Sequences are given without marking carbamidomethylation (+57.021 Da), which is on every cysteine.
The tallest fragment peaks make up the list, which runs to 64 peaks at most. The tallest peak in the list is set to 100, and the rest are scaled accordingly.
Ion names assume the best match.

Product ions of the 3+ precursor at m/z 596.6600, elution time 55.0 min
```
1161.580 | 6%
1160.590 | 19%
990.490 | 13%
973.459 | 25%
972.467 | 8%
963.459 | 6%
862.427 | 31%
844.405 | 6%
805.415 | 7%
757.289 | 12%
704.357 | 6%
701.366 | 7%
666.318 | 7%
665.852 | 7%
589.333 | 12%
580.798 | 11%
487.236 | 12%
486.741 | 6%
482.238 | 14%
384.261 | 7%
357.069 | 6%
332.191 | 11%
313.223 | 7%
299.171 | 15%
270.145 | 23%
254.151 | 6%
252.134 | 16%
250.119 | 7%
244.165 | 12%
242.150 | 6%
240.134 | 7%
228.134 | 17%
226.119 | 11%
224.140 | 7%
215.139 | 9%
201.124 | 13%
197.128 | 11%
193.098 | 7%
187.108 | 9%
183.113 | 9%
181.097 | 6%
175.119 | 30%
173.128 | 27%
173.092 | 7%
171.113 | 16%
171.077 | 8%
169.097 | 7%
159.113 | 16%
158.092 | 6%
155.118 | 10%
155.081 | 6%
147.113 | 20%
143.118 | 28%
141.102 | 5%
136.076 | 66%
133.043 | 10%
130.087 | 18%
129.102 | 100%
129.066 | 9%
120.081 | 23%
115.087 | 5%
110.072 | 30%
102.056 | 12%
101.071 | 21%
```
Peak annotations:
| m/z | ion |
|---|---|
| 129.102 | y1-H2O |
| 862.427 | y9 |
| 973.459 | y10-NH3 |
| 270.145 | b3-H2O |
| 101.071 | immonium Q |
| 147.113 | y1 |
| 1160.590 | y12 |
| 130.087 | y1-NH3 |
| 228.134 | int. VAG |
| 159.113 | a2 |
| 299.171 | int. GIQ |
| 201.124 | y2-NH3 |
| 990.490 | y10 |
| 487.236 | y10-NH3++ |
| 102.056 | immonium E |
| 589.333 | y6 |
| 580.798 | y12++ |
| 332.191 | y4 |
| 187.108 | b2 |
| 972.467 | y10-H2O |
| 169.097 | b2-H2O |
| 665.852 | y14++ |
| 805.415 | y8 |
| 701.366 | y15++ |
| 486.741 | y10-H2O++ |
| 844.405 | y9-H2O |
| 242.150 | int. AGI |
| 704.357 | y7 |
Top hit: VSTVAGIGIQGTDKEGGAK [0.90]
Monoisotopic mass: 1786.9425 Da; Precursor error: +8.8 ppm; Share of listed intensity explained: 50%; Source protein: NHL repeat-containing protein 2 (NHLRC2, Q8NBF2); Position in protein: 311-329; Residues the ladder does not order: V1-S2, T3-V4, G6-I7, G8-I9, K14-E15, G16-A18

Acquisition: Sample species: Homo sapiens. The sample: material: peripheral blood mononuclear cells; treatment: untreated control; extract: cytoplasmic proteins; method: LC-MS/MS, Q Exactive. Proteolysis: trypsin. MS/MS fragmentation: HCD.